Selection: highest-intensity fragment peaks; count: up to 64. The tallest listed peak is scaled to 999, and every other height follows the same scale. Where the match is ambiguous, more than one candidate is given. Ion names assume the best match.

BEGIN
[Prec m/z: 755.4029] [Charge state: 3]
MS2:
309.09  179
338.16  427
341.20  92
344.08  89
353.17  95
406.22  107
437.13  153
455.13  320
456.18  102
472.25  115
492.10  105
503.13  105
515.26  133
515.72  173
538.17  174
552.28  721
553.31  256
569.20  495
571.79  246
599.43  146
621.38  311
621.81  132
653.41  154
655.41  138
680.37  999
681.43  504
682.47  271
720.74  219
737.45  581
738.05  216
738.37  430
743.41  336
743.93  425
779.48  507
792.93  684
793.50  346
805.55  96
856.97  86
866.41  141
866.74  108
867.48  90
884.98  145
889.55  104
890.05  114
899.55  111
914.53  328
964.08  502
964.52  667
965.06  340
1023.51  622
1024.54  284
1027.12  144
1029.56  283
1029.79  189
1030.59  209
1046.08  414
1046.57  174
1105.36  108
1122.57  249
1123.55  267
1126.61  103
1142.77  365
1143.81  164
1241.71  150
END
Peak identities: 338.16 [y2] | 437.13 [y3] | 552.28 [y4] | 680.37 [y5] | 779.48 [y6] | 1023.51 [y8] | 1122.57 [y9] | 866.41 [b9] | 1029.56 [b10] | 515.26 [b10++] | 1142.77 [b11] | 571.79 [b11++] | 1241.71 [b12] | 621.38 [b12++] | 743.41 [b14++] | 856.97 [b16++] | 914.53 [b17++] | 964.08 [b18++] | 653.41 [a7] | 553.31 [y4 iso1] | 1024.54 [y8 iso1] | 1143.81 [b11 iso1]
Proposed peptides:
- VLGVQALANYIVDEVQDVYR: 0.99
Modified residues: none; Precursor mass error: +0.9 ppm; From protein: DNA-directed RNA polymerase subunit beta' (rpoC, A0A1E7YXM4); Protein positions: 1210-1229; Protein's organism: Acidithiobacillus caldus; Precursor neutral mass: 2263.187 Da

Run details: Sample organism: Acidithiobacillus caldus. Conditions of this sample: material: planktonic cells. The peptides come from proteins digested with trypsin. Data were collected on LTQ Orbitrap Elite. Fragment tolerance: 0.5 m/z.